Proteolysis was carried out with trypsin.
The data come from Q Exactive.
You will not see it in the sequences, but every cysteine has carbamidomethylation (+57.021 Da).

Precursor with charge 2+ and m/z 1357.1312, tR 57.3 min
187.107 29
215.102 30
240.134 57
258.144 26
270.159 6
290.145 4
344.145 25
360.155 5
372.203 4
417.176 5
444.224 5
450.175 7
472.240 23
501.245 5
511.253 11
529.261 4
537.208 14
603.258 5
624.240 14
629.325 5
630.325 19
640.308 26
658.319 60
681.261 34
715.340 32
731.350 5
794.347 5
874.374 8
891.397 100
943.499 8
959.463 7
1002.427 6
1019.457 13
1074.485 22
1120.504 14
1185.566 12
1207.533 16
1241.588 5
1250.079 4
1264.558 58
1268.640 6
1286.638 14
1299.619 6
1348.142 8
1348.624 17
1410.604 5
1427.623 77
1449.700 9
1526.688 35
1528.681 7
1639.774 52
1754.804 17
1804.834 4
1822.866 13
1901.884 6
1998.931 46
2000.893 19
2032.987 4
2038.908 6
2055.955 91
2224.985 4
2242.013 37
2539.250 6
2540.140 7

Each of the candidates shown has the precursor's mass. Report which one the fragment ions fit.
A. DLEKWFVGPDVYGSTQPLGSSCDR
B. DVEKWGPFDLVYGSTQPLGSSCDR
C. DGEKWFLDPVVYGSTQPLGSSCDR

The peptide is DVEKWGPFDLVYGSTQPLGSSCDR (B). A count of matched b and y ions gives 18 for A, 33 for B and 18 for C.

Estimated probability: 99%
Peak identities:
891.397	y8+
2055.955	y19+
1427.623	y13+
658.319	b5+
1264.558	y12+
240.134	internal EK-H2O
1639.774	y15+
1998.931	y18+
2242.013	y20+
1526.688	y14+
681.261	y6+
715.340	b6+
215.102	b2+
187.107	a2+
640.308	b5-H2O+
258.144	internal EK
344.145	b3+
472.240	b4+
1074.485	b9+
630.325	a5+
1348.624	precursor-NH3++
1754.804	y16+
1207.533	y11+
1286.638	b11+
537.208	y4+
624.240	y5+
1120.504	y10+
1019.457	y9+
1822.866	b16+
1185.566	y21++
1449.700	b12+
874.374	y8-NH3+
959.463	b8+
450.175	y3+
2038.908	y19-NH3+
1002.427	y9-NH3+
1901.884	y17+
1299.619	y23++
1268.640	b11-H2O+
360.155	internal PFD
1410.604	y13-NH3+
501.245	internal EKWG
444.224	internal EKW
794.347	y7+
417.176	internal GPFD
2032.987	b18+
1804.834	b16-H2O+
1250.079	y22++
372.203	internal KWG
290.145	y2+
2224.985	y20-NH3+